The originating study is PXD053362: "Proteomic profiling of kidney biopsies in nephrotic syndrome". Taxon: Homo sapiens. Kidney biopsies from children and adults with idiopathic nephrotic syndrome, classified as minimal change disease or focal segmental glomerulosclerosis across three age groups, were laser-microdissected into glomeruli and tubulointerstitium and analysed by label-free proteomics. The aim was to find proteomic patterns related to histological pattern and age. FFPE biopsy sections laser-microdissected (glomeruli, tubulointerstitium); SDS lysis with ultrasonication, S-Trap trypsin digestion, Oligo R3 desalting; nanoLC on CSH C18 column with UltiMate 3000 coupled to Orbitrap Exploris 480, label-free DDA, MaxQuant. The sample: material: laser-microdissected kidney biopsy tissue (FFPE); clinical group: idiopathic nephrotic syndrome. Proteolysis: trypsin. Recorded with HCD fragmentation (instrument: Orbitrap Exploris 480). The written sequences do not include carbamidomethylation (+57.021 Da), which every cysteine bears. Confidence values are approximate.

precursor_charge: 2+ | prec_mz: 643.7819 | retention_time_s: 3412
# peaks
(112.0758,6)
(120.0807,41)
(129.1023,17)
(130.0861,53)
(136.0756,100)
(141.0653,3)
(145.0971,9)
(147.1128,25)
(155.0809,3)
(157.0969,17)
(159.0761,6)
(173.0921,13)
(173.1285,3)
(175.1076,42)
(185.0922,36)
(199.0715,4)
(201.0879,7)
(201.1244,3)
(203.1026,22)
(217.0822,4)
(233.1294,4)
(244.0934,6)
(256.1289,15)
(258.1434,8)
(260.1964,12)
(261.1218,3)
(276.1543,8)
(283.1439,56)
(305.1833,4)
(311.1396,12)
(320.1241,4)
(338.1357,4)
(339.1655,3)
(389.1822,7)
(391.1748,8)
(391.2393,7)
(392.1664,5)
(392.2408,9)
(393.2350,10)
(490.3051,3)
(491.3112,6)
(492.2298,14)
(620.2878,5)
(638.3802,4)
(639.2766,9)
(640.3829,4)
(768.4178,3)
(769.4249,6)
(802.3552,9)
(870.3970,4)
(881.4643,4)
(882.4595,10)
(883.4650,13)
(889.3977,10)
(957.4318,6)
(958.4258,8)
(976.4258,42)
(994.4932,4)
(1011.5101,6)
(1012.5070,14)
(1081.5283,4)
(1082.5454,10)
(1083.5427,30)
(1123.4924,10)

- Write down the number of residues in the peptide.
  The peptide has 10 residues.

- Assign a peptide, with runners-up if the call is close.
  YFSSYFTDEK, secure, 99%

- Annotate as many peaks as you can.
  120.0807 -> F immonium; 129.1023 -> y1-H2O; 130.0861 -> y1-NH3; 136.0756 -> Y immonium; 147.1128 -> y1; 199.0715 -> int(TD-H2O); 217.0822 -> int(TD); 258.1434 -> y2-H2O; 276.1543 -> y2; 283.1439 -> a2; 311.1396 -> b2; 320.1241 -> int(SSY-H2O); 338.1357 -> int(SSY); 492.2298 -> y4; 802.3552 -> y6; 889.3977 -> y7; 958.4258 -> y8-H2O; 976.4258 -> y8; 1123.4924 -> y9